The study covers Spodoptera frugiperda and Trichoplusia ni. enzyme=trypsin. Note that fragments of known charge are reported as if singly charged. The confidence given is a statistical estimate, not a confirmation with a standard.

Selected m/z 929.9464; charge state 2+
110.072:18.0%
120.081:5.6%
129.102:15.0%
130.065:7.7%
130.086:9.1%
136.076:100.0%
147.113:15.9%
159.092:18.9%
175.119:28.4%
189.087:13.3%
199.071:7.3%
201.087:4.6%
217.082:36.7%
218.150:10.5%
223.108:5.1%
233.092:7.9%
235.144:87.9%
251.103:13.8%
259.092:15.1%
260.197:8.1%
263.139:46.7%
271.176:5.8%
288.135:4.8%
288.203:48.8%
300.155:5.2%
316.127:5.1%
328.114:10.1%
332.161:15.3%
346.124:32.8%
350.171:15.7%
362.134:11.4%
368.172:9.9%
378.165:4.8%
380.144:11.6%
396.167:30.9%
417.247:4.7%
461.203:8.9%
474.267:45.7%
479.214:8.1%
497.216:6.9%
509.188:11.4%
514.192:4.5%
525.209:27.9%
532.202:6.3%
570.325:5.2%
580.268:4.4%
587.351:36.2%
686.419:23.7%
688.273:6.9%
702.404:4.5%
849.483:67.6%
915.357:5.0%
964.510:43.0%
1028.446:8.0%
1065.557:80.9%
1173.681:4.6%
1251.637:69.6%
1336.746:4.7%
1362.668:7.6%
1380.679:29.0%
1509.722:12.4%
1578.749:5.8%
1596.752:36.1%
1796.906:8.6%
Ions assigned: 175.119 [y1 +R] | 288.203 [y2 +L] | 417.247 [y3 +E] | 474.267 [y4 +G] | 587.351 [y5 +I] | 686.419 [y6 +V] | 849.483 [y7 +Y] | 964.510 [y8 +D] | 1065.557 [y9 +T] | 1251.637 [y10 +W] | 1380.679 [y11 +E] | 1509.722 [y12 +E] | 1596.752 [y13 +S] | 263.139 [b2 +VY] | 350.171 [b3 +S] | 479.214 [b4 +E] | 271.176 [y2-NH3] | 570.325 [y5-NH3] | 1362.668 [y11-H2O] | 1578.749 [y13-H2O] | 332.161 [b3-H2O] | 461.203 [b4-H2O] | 235.144 [a2] | 189.087 [int. SE-CO] | 199.071 [int. SE-H2O] | 217.082 [int. SE] | 223.108 [int. YS-CO] | 233.092 [int. YS-H2O] | 251.103 [int. YS] | 259.092 [int. EE] | 288.135 [int. WT] | 300.155 [int. IGE] | 316.127 [int. EW] | 328.114 [int. SEE-H2O] | 346.124 [int. SEE] | 362.134 [int. YSE-H2O] | 378.165 [int. DYV] | 380.144 [int. YSE] | 509.188 [int. YSEE] | 532.202 [int. SEEW] | 136.076 [imm. Y] | 159.092 [imm. W]
Interpretation: VYSEEWTDYVIGELR (99%)
Theoretical neutral mass: 1857.8785 Da | Precursor mass error: -0.1 ppm | Matched intensity: 83% | Cleavages seen: 13 of 14